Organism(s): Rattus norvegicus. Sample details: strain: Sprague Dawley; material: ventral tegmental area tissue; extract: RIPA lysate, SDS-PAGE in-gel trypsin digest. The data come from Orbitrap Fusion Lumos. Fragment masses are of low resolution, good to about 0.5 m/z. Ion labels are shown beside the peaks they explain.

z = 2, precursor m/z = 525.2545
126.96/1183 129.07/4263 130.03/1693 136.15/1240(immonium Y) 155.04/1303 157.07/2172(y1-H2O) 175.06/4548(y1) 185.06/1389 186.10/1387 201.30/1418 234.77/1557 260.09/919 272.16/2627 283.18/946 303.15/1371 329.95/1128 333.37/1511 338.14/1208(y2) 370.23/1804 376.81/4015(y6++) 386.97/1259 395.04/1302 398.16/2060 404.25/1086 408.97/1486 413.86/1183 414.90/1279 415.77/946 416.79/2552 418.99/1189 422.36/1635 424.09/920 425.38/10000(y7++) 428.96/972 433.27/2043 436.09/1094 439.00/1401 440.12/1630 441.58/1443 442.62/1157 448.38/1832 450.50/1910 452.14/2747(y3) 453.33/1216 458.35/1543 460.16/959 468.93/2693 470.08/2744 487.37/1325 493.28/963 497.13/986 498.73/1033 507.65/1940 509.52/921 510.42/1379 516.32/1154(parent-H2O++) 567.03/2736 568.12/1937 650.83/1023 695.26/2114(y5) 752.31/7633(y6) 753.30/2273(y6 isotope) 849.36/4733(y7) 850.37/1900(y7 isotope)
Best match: (+42.01)-ASPGKDNYR
Estimated confidence: 99%
Modifications: acetylation on the N-terminus
Theoretical neutral mass: 1048.4938 Da
Share of listed intensity explained: 37%
From protein: Importin subunit alpha-6 (Kpna5, Q56R16)
Position in protein: 5-13
Neutral mass: 1048.494 Da
Residues the ladder does not order: A1-S2, K5-D6